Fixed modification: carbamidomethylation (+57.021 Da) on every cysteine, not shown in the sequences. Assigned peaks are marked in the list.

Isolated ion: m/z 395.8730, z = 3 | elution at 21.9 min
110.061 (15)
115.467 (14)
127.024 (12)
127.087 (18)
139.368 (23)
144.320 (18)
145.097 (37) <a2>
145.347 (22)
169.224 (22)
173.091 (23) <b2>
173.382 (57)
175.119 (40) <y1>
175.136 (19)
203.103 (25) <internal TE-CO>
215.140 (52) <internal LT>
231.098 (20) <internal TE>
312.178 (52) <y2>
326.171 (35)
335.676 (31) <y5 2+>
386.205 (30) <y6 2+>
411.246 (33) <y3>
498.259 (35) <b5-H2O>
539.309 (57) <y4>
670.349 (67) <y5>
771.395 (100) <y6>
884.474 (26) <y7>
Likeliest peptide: ATELTMQVHR
P(correct): 0.99
PTMs: none
Formula: C49H84N16O16S
Monoisotopic mass: 1184.5972 Da
Precursor mass error: -0.0 ppm
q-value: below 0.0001
Protein: ATP-dependent Clp protease adapter protein ClpS (clpS, A0A0D8FTN3)
Protein positions: 53-62
Organism: Ferrimicrobium acidiphilum
Order taken from the database: A1-T2

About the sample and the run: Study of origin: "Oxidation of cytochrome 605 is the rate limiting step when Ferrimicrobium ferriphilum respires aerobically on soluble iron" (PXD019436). The sample was taken from Ferrimicrobium acidiphilum DSM 19497. The sample: strain: DSM 19497; material: cells. Protein cleavage by trypsin. Instrument = Orbitrap Fusion; fragmentation = HCD.